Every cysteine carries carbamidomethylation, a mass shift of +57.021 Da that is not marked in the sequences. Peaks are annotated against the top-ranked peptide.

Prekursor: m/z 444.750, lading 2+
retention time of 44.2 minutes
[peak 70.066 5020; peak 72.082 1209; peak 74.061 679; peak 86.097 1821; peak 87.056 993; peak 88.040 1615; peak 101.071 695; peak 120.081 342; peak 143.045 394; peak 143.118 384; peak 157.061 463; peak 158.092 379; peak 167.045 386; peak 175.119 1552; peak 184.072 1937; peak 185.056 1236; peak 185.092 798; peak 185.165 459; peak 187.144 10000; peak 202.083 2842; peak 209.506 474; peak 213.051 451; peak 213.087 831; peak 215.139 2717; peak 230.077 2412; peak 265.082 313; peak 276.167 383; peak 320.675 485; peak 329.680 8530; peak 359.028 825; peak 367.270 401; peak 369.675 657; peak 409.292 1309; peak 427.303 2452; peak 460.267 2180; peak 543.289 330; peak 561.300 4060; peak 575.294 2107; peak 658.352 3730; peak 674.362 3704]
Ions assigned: y1 at 175.119, y3 at 460.267, y4 at 575.294, y5 at 674.362, b2 at 215.139, y1-NH3 at 158.092, a1 at 74.061, a2 at 187.144, imm. V at 72.082, imm. L/I at 86.097, imm. D at 88.040
Call: TLVDWVR
How sure: 98%
Chemical formula: C41H65N11O11
Theoretical neutral mass: 887.4865 Da
Intensity explained: 39%
Bond coverage: 4 of 6
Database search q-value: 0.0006
From protein: Slr1177 protein (slr1177, P74704)
Position in protein: 159-165
Species: Synechocystis sp.
Residues the ladder does not order: T1-L2, W5-V6

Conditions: The sample derives from Synechocystis sp. PCC 6803 substr. GT-I. The sample: strain: PCC 6803 substrain GT-I; material: cells; medium: BG-11; setting: turbidostat photobioreactor, artificial day-night light regime, 7% CO2. Proteins were digested with trypsin. MS instrument: Q Exactive HF | fragmentation: HCD.